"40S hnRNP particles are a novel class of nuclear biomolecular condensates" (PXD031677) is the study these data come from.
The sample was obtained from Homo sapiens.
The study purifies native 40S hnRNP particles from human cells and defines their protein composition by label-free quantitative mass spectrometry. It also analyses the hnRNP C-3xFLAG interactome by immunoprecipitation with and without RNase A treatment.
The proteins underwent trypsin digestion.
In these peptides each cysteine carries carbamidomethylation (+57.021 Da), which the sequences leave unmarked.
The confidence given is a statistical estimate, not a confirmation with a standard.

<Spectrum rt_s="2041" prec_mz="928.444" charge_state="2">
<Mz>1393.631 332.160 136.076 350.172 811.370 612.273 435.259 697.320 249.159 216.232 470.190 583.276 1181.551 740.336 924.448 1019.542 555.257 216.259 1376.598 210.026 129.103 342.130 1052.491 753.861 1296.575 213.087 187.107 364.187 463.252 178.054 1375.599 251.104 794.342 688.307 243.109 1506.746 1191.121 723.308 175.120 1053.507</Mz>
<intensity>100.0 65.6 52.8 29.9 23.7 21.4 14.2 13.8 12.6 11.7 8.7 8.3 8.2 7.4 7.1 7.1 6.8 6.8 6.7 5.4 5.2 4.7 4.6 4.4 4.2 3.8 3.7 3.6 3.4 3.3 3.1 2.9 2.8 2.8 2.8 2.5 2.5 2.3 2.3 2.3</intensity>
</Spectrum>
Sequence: VSYIPDEQIAQGPEN(-nh3)GR 0.70; or something unlisted 0.30
Observed mass: 1854.873 Da
Labelled peaks:
1393.631  y13
332.160  b3-18
136.076  immonium Y
350.172  b3
811.370  y8
612.273  y6
435.259  a4
697.320  y13(2+)
470.190  internal PDEQ
1181.551  y11
740.336  y7
924.448  y9
555.257  y5
1376.598  y13-17
342.130  internal PDE
753.861  y14(2+)
1296.575  y12
213.087  internal PD
187.107  b2
364.187  internal SYI
463.252  b4
1375.599  y13-18
251.104  internal SY
794.342  y8-17
688.307  y13-18(2+)
723.308  y7-17
175.120  y1